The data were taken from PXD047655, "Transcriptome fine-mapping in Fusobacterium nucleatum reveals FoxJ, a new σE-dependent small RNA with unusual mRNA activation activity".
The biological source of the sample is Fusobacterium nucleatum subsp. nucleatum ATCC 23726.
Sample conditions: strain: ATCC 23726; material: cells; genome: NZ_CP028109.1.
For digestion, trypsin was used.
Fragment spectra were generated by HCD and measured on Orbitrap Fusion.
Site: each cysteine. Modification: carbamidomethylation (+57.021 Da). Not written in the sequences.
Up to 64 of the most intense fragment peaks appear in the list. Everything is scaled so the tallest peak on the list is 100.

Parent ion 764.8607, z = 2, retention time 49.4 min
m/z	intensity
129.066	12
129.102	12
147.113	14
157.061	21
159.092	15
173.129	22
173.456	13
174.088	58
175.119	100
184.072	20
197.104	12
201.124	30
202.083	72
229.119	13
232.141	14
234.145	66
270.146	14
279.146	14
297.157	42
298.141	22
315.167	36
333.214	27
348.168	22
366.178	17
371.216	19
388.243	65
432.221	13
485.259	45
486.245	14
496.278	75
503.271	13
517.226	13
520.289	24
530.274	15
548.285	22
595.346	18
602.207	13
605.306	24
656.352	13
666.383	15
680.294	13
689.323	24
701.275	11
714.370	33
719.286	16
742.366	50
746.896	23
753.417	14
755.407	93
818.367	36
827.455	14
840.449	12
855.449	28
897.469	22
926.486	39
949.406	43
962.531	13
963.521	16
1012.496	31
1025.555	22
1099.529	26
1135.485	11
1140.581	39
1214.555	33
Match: NSIDSN[Deamidated]GSSAVYVSK
Probability: 99%
Calculated monoisotopic mass: 1527.7053 Da | Precursor mass error: +1.0 ppm | Bonds covered: 13 of 14 | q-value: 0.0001 | Stretches of unproven order: N1-S2
Peak labels:
- y1, 147.113
- y2, 234.145
- y3, 333.214
- y4, 496.278
- y5, 595.346
- y6, 666.383
- y7, 753.417
- y8, 840.449
- y9, 897.469
- y10, 1012.496
- y11, 1099.529
- y12, 1214.555
- b2, 202.083
- b3, 315.167
- b5, 517.226
- y1-H2O, 129.102
- b2-H2O, 184.072
- b3-H2O, 297.157
- b3-NH3, 298.141
- a2, 174.088